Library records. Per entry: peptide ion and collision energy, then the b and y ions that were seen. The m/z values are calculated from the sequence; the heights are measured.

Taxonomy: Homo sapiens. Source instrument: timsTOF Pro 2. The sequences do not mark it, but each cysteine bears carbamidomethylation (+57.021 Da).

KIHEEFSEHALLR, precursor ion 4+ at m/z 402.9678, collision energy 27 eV
[288.2030,22] "y2+" | [305.1952,38] "y5++" | [369.7165,61] "y6++" | [379.2452,28] "b3+" | [392.7030,36] "b6++" | [401.2871,100] "y3+" | [413.2325,38] "y7++" | [472.3242,40] "y4+" | [486.7667,35] "y8++" | [609.3831,28] "y5+" |
[615.8093,22] "y10++" | [637.3304,18] "b5+" | [661.3304,22] "b11++" | [684.3387,26] "y11++" | [738.4257,24] "y6+" | [784.3988,10] "b6+" | [825.4577,23] "y7+" | [972.5261,16] "y8+"

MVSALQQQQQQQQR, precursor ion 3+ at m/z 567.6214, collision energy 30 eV
[303.1775,30] "y2+" | [318.1482,31] "b3+" | [389.1853,45] "b4+" | [431.2361,56] "y3+" | [472.2389,7] "y7++" | [502.2694,85] "b5+" | [536.2681,52] "y8++" | [559.2947,100] "y4+" | [600.2974,26] "y9++" | [630.3279,43] "b6+" |
[656.8395,25] "y10++" | [687.3533,80] "y5+" | [735.8740,50] "y12++" | [758.3865,35] "b7+" | [815.4119,60] "y6+" | [943.4704,24] "y7+" | [1014.5037,33] "b9+" | [1071.5291,14] "y8+" | [1199.5875,24] "y9+"

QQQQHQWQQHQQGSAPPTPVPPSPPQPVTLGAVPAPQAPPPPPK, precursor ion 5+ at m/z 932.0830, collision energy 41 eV
[268.1656,100] "y5++" | [548.8111,95] "y11++" | [632.3766,97] "y6+" | [703.4138,59] "y7+" | [928.5251,39] "y9+" | [1096.6150,75] "y11+" | [1169.1519,81] "y24++"

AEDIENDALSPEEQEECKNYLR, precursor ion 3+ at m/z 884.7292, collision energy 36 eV
[316.1139,97] "b3+" | [429.1980,59] "b4+" | [451.2664,69] "y3+" | [556.2637,69] "y8++" | [558.2406,52] "b5+" | [620.2930,74] "y9++" | [672.2835,56] "b6+" | [693.4042,23] "y5+" | [787.3104,87] "b7+" | [797.8619,18] "y12++" |
[841.3779,68] "y13++" | [853.4349,49] "y6+" | [897.9200,85] "y14++" | [933.4385,58] "y15++" | [990.9520,45] "y16++" | [1047.9735,100] "y17++" | [1058.4636,42] "b10+" | [1112.4948,65] "y18++" | [1226.5503,58] "y20++" | [1239.5786,31] "y9+"

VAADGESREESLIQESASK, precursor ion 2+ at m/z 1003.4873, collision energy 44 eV
[392.2140,24] "y4+" | [521.2566,61] "y5+" | [649.3151,100] "y6+" | [762.3992,57] "y7+" | [1044.4592,70] "b10+" | [1244.5753,45] "b12+"

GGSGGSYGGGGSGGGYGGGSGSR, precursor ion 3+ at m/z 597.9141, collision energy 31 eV
[406.2045,29] "y4+" | [520.2474,63] "y6+" | [566.2205,31] "b7+" | [577.2689,100] "y7+" | [695.2925,52] "y17++" | [740.3322,17] "y8+" | [797.3536,40] "y9+" | [854.3751,17] "y10+" | [911.3966,47] "y11+" | [1052.4028,32] "b15+" |
[1226.5145,18] "y16+"

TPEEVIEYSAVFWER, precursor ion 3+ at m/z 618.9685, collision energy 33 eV
[457.1929,37] "b4+" | [490.2408,60] "y3+" | [556.2613,37] "b5+" | [637.3093,46] "y4+" | [669.3454,39] "b6+" | [736.3777,39] "y5+" | [764.3776,48] "y12++" | [798.3880,100] "b7+" | [807.4148,10] "y6+" | [894.4468,38] "y7+" |
[961.4513,27] "b8+" | [1048.4833,20] "b9+" | [1186.5527,33] "y9+"

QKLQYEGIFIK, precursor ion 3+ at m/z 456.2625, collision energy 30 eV
[260.1969,44] "y2+" | [370.2449,45] "b3+" | [407.2653,27] "y3+" | [520.3494,68] "y4+" | [577.3708,70] "y5+" | [706.4134,100] "y6+" | [960.5149,30] "b8+" | [997.5353,38] "y8+"

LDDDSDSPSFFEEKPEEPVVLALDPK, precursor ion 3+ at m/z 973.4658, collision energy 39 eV
[244.1656,64] "y2+" | [344.1452,52] "b3+" | [459.1722,71] "b4+" | [472.2766,100] "y4+" | [543.3137,57] "y5+" | [546.2042,47] "b5+" | [656.3978,55] "y6+" | [661.2311,57] "b6+" | [717.9138,63] "y13++" | [748.2632,62] "b7+" |
[846.9564,52] "y15++" | [951.5873,36] "y9+" | [1079.4164,57] "b10+" | [1129.5831,57] "y20++" | [1306.7253,48] "y12+" | [1345.6396,62] "y24++"

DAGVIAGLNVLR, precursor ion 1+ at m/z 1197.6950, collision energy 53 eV
[456.2453,55] "b5+" | [584.3038,50] "b7+" | [697.3879,100] "b8+" | [811.4308,43] "b9+" | [910.4993,44] "b10+" | [954.6095,36] "y9+" | [1011.6309,29] "y10+" | [1082.6681,64] "y11+"